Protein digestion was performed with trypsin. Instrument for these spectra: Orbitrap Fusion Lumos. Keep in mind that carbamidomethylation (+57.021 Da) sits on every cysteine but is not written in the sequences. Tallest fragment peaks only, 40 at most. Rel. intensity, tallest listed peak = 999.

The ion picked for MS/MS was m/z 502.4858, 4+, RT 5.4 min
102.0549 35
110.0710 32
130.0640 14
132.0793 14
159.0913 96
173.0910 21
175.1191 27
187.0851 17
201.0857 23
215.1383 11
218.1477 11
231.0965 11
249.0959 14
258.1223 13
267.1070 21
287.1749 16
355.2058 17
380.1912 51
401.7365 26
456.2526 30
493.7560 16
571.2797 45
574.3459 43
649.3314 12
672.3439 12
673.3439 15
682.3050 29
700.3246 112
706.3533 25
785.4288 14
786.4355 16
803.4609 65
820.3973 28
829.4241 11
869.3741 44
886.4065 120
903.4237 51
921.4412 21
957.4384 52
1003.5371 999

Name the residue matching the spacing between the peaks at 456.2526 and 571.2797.
Between the peaks lies a gap of 115.0271, matching aspartate (D), for which the residue mass is 115.0269.

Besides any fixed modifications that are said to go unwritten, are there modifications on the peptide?
No, nothing to report.

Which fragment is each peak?
218.1477 [y2 +AK], 355.2058 [y3 +H], 456.2526 [y4 +T], 571.2797 [y5 +D], 700.3246 [y6 +E], 886.4065 [y7 +W], 957.4384 [y8 +A], 380.1912 [b3 +IEH], 649.3314 [b6 +PTA], 706.3533 [b7 +G], 820.3973 [b8 +N], 921.4412 [b9 +T], 682.3050 [y6-H2O], 869.3741 [y7-NH3], 903.4237 [b9-H2O], 215.1383 [a2], 102.0549 [imm E], 110.0710 [imm H], 159.0913 [imm W]

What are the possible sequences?
IEHPTAGNTEAWEDTHAK
How sure: firm, 99%
Not ruled out: -